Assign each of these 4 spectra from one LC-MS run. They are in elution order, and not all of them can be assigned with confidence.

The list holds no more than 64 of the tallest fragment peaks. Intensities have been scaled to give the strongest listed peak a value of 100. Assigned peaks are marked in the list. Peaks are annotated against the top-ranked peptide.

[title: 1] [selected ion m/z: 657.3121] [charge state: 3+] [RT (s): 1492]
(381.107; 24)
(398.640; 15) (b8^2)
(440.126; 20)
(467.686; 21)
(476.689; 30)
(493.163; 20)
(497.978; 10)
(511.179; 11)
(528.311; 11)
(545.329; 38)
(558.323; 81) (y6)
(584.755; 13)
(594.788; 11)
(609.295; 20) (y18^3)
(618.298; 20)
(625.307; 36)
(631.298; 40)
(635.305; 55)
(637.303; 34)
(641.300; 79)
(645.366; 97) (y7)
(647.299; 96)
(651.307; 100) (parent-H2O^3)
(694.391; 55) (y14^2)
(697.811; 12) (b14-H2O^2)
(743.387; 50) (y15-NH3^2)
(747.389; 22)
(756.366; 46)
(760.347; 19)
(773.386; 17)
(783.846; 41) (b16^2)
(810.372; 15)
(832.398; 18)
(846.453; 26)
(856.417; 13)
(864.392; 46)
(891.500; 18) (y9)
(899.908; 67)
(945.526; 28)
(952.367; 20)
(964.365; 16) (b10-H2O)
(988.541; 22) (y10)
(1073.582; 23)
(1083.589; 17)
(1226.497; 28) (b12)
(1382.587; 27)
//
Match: SGPDSDGRVSPFVSPGVASK plus an aluminium ion in place of three protons (+23.958 Da), site not determined [low, 40%]

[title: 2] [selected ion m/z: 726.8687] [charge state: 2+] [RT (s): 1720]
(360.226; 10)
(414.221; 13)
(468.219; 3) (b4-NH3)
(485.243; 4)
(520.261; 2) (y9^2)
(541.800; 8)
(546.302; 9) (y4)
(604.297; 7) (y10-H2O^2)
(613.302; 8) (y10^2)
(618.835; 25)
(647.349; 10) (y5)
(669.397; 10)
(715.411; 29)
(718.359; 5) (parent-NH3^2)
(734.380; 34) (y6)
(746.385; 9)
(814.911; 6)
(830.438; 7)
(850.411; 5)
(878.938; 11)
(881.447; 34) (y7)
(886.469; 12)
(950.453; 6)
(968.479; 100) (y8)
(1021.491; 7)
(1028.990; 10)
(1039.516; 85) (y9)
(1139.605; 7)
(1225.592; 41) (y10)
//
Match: LNWASFSTGEK[Carbamidomethyl]R [low, 50%]; alternatively LNWASFSTGE[Carbamidomethyl]KR [very low, 20%]
The doubt is over which residue is modified.

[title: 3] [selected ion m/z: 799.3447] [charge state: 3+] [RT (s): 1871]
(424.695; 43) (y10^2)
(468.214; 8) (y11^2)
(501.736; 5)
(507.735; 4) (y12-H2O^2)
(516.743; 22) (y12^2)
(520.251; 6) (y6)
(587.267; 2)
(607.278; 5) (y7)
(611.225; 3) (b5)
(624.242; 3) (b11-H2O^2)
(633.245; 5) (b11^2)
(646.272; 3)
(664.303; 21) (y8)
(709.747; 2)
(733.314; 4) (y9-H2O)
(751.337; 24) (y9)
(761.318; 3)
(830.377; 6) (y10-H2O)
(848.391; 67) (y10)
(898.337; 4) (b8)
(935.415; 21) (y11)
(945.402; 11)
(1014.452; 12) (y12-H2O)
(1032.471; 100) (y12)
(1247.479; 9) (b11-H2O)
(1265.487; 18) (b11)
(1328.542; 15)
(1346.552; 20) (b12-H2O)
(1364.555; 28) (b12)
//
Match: DKDDISAEYFGVPSPSGSGSSGGR with an aluminium ion in place of three protons (+23.958 Da); the site is not settled [low, 40%]

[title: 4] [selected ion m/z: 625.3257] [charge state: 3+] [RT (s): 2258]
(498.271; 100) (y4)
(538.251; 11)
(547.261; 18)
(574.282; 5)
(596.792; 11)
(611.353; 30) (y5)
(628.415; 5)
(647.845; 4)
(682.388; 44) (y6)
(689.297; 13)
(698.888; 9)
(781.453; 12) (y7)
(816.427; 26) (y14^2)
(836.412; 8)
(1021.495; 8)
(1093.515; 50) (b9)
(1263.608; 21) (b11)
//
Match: LELQQSLEQVALPEPR with an aluminium ion in place of three protons (+23.958 Da); the site is not settled [low, 40%]

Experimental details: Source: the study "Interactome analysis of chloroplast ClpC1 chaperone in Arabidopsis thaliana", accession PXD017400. The material is from Arabidopsis thaliana. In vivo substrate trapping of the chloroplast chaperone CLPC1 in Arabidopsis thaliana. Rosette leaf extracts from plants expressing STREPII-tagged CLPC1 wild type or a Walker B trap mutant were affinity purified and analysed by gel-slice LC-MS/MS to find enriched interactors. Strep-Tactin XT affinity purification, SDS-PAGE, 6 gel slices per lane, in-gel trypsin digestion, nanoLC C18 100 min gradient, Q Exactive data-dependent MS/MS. The sample: material: rosette leaf, StrepTactin affinity eluate. Cleavage enzyme: trypsin. Acquisition instrument: Q Exactive.